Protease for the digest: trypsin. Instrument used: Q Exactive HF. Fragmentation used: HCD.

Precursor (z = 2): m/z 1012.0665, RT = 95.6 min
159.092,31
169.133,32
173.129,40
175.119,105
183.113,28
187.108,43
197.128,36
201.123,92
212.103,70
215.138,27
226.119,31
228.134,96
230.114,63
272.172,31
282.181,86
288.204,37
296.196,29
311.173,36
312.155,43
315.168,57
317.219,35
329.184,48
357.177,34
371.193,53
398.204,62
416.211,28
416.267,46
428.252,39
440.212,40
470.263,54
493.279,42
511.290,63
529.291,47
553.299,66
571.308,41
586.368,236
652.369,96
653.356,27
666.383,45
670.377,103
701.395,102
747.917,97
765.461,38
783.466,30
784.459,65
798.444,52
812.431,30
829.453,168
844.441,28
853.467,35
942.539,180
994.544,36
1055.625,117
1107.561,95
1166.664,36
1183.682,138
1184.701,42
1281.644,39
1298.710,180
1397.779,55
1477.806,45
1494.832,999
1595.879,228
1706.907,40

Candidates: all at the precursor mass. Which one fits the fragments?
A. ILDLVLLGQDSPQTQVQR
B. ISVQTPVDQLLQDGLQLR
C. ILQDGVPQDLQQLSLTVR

Chosen: B (ISVQTPVDQLLQDGLQLR). Count of matched b and y ions: 1 for A, 17 for B and 3 for C.

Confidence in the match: very high, 99%
Ions assigned:
ion	m/z
PV-CO internal	169.133
a2	173.129
y1	175.119
b2-H2O	183.113
SV internal	187.108
PV internal	197.128
b2	201.123
QT-H2O internal	212.103
VQ internal	228.134
QT internal	230.114
b3-H2O	282.181
y2	288.204
VQT-H2O internal	311.173
PVD internal	312.155
SVQ internal	315.168
VQT internal	329.184
DQL internal	357.177
y3	416.267
b4	428.252
PVDQ internal	440.212
DQLL internal	470.263
b5-H2O	511.290
PVDQL internal	553.299
y5	586.368
PVDQLL internal	666.383
y6	701.395
y13++	747.917
y14++	798.444
y7-NH3	812.431
y7	829.453
y15-H2O++	853.467
y8	942.539
y9	1055.625
y10-NH3	1166.664
y10	1183.682
y11	1298.710
y12	1397.779
y13-NH3	1477.806
y13	1494.832
y14	1595.879
y15-NH3	1706.907